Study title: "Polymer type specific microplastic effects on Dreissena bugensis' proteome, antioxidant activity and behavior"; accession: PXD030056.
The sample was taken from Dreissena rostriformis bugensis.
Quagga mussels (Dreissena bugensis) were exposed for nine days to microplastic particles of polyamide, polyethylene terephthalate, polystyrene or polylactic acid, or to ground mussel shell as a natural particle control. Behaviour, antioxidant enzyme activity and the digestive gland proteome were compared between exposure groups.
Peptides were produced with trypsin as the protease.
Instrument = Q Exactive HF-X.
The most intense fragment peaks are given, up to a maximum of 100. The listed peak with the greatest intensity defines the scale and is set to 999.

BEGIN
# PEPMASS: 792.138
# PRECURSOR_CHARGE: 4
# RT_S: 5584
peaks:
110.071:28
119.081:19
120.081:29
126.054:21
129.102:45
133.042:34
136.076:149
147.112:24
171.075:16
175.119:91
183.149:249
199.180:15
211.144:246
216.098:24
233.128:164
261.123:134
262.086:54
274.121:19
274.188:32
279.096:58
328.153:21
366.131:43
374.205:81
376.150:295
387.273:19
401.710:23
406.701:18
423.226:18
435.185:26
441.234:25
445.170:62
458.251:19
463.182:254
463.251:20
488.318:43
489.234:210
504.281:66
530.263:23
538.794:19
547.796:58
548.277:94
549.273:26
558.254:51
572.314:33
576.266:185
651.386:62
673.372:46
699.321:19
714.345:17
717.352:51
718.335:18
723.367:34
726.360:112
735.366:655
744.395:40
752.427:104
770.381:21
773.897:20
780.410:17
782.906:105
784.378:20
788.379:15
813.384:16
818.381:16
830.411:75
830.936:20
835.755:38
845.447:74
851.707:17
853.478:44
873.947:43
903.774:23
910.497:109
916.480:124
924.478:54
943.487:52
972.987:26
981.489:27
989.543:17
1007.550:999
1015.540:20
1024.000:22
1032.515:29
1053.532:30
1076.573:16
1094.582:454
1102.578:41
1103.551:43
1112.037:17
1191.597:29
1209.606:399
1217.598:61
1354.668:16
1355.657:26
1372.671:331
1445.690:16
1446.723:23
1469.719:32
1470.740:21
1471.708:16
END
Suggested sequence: TC(+57.02)KPETILC(+57.02)TNTSTLDIDSVATATGRPDK
Confidence in the match: fairly high
Other contenders: nothing close
Theoretical neutral mass: 3164.5329 Da; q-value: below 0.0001; Source protein: Peroxisomal bifunctional enzyme (DPMN_149444, A0A9D4FCQ3); Observed mass: 3164.523 Da
Identified fragments: 129.102 (y1-H2O), 133.042 (immonium C(cam)), 147.112 (y1), 262.086 (b2), 406.701 (b7-H2O 2+), 423.226 (y8 2+), 463.251 (b8-H2O 2+), 572.314 (y5), 673.372 (y6), 699.321 (b6-H2O), 723.367 (y14 2+), 744.395 (y7), 813.384 (b7-NH3), 830.411 (b7), 845.447 (y8), 873.947 (y17 2+), 916.480 (y9), 924.478 (y18 2+), 943.487 (b8), 972.987 (y19-NH3 2+), 981.489 (y19 2+), 1015.540 (y10), 1102.578 (y11), 1112.037 (y21 2+), 1217.598 (y12)
Likely co-fragmented peptide: LPYDSPGTTYTLVR/2 at m/z 791.91, with 175.119 (y1), 211.144 (b2), 274.188 (y2), 374.205 (b3), 387.273 (y3), 488.318 (y4), 489.234 (b4), 576.266 (b5), 752.427 (y6), 853.478 (y7), 910.497 (y8), 1007.550 (y9), 1094.582 (y10), 1209.606 (y11), 1372.671 (y12), 1469.719 (y13)